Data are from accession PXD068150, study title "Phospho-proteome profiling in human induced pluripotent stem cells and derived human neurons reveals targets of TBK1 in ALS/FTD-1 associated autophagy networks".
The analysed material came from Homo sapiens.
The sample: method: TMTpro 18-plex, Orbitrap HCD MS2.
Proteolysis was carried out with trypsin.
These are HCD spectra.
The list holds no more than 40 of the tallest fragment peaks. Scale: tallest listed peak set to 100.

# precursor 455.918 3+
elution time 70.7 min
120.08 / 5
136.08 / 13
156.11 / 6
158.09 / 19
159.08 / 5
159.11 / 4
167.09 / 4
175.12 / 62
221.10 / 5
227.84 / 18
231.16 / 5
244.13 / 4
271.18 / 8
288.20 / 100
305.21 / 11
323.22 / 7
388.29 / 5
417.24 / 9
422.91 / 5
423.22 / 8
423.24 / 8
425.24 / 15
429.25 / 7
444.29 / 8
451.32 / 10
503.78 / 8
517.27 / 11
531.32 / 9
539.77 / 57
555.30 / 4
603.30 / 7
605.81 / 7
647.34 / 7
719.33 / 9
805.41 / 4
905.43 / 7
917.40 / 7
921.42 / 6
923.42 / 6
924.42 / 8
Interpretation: (+304.21)-RSVSDNDIR
Confidence: 0.99
Chemical formula: C49[13C]7H97N17[15N]2O20; Calculated mass: 1364.7333 Da; Explained intensity: 62%; Backbone bonds with an ion: 5 of 8; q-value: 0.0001; Species: Homo sapiens; Observed mass: 1364.732 Da; Stretches of unproven order: S2-V3, S4-D5, N6-D7
Labelled peaks:
158.09: y1-NH3
175.12: y1
231.16: b1²⁺
271.18: y2-NH3
288.20: y2
305.21: tag ion
425.24: b5²⁺
517.27: y4
531.32: b2-NH3
539.77: b7²⁺
719.33: y6
905.43: y8